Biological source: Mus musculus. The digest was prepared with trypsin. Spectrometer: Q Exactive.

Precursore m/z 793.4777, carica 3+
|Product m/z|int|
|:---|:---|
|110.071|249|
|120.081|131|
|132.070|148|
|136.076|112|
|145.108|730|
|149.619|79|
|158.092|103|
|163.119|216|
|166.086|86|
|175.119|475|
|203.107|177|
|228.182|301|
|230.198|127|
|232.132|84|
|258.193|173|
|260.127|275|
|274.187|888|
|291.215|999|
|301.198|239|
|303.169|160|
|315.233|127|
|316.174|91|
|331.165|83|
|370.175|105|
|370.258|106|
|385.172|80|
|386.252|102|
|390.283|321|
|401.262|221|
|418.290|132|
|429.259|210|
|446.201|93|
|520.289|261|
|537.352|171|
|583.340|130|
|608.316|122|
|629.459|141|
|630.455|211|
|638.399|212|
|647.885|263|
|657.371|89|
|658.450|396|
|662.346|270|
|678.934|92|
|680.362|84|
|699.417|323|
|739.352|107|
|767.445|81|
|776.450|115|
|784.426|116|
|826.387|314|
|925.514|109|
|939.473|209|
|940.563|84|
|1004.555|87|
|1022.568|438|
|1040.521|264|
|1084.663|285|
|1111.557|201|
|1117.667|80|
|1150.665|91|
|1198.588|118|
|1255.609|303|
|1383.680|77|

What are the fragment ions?
291.215: y1 +K[iTRAQ4plex]; 390.283: y2 +V; 537.352: y3 +F; 638.399: y4 +T; 767.445: y5 +E; 925.514: y7 +SA; 1022.568: y8 +P; 647.885: y9^2 +K[iTRAQ4plex]; 258.193: b1 +[iTRAQ4plex]-I; 386.252: b2 +Q; 658.450: b3 +K[iTRAQ4plex]; 1084.663: b7; 678.934: b8^2 +K[iTRAQ4plex]; 274.187: y1-17; 1004.555: y8-18; 230.198: a1; 630.455: a3; 385.172: internal-PSAE; 699.417: internal-PTLDK[iTRAQ4plex]; 120.081: immonium F; 145.108: cleaved tag

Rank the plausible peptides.
[iTRAQ4plex]-IQK[iTRAQ4plex]PTLDK[iTRAQ4plex]PSAETFVK[iTRAQ4plex]
Probability correct: 0.99

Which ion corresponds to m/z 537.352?
For m/z 537.352, the assignment is y3: the last 3 residues (FVK), charge 1+.

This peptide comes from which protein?
Very-long-chain 3-oxoacyl-CoA reductase (Hsd17b12, O70503), residues 242 to 257.

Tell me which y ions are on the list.
y1, y2, y3, y4, y5, y7, y8 and y9.

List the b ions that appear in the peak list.
b1, b2, b3, b7 and b8.